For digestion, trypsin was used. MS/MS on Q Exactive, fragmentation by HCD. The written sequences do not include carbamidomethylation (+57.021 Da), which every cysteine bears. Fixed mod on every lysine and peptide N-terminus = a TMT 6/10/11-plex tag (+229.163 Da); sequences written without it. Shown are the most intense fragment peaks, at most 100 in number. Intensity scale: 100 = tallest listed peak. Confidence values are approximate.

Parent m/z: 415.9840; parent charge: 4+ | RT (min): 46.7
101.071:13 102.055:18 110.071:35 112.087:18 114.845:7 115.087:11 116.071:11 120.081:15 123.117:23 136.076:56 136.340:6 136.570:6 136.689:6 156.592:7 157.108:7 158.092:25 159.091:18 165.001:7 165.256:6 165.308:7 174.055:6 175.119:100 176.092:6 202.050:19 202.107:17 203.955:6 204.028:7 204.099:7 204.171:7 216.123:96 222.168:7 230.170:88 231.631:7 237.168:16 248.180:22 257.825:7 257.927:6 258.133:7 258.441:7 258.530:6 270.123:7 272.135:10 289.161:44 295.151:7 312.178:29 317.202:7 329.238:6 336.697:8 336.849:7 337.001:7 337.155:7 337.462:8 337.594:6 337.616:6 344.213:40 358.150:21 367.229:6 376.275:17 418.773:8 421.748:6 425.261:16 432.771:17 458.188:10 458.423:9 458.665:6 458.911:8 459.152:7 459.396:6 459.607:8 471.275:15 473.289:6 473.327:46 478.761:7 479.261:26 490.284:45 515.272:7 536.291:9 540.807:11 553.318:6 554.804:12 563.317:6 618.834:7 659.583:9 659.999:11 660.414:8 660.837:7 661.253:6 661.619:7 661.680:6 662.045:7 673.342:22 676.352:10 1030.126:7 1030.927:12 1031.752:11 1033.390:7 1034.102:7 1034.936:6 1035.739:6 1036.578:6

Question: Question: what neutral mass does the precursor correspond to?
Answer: The neutral mass is 1659.907 Da, from (m/z − 1.00728) × 4.

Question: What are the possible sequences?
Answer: NYKDEQLHR
Posterior probability: 99%
Also possible: none

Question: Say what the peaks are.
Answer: 101.07 imm. Q, 102.06 imm. E, 110.07 imm. H, 112.09 imm. R-NH3, 136.08 imm. Y, 156.59 y2²⁺, 157.11 y1-H2O, 158.09 y1-NH3, 175.12 y1, 230.17 whole tag, 295.15 y2-NH3, 312.18 y2, 344.21 b1, 425.26 y3, 432.77 b3²⁺, 490.28 b4²⁺, 536.29 y4-NH3, 553.32 y4, 554.80 b5²⁺, 618.83 b6²⁺

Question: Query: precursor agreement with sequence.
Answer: Since the calculated m/z is 415.9847, the error works out to -1.8 ppm.